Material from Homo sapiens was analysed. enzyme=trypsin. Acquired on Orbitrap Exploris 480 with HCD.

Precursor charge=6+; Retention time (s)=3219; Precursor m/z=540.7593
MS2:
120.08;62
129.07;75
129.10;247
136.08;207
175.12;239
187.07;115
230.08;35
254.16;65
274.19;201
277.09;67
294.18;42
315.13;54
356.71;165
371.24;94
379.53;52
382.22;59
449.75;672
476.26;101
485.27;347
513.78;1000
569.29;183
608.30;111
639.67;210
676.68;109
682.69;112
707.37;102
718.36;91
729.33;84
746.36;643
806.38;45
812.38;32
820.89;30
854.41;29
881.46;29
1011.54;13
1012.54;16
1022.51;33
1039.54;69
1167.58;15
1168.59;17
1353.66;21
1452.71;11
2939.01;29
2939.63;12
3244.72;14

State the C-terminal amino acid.
R, arginine.

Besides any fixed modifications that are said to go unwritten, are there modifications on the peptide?
Yes, the following: oxidation on M14.

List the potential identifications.
RPQYSNPPVQGEVM[Oxidation]EGADNQGAGEQGRPVR (99%)

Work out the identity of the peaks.
y1 = 175.12, y2 = 274.19, y3 = 371.24, y6^2 = 356.71, y8^2 = 449.75, y9^2 = 485.27, y10^2 = 513.78, y16^2 = 820.89, b2 = 254.16, b3 = 382.22, b6 = 746.36, b9 = 1039.54, b10 = 1167.58, b12 = 1353.66, y8-17 = 881.46, y9-18^2 = 476.26, y11-17^2 = 569.29, y16-17^2 = 812.38, b6-17 = 729.33, b9-17 = 1022.51, a6 = 718.36, a9 = 1011.54, internal-GA = 129.07, internal-GE = 187.07, internal-DN = 230.08, internal-M[Oxidation]E = 277.09, internal-PPV = 294.18, internal-QGE = 315.13, internal-PPVQGE = 608.30, imm. Y = 136.08, a9 iso1 = 1012.54, b10 iso1 = 1168.59

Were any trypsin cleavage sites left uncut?
No missed cleavages.

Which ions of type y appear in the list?
y1, y2, y3, y6, y8, y9, y10 and y16.

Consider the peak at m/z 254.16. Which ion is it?
The peak at m/z 254.16 is assigned to b2, which represents the first 2 residues (RP), charge 1+.

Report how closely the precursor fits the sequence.
A theoretical m/z of 540.7602 puts the error at -1.6 ppm.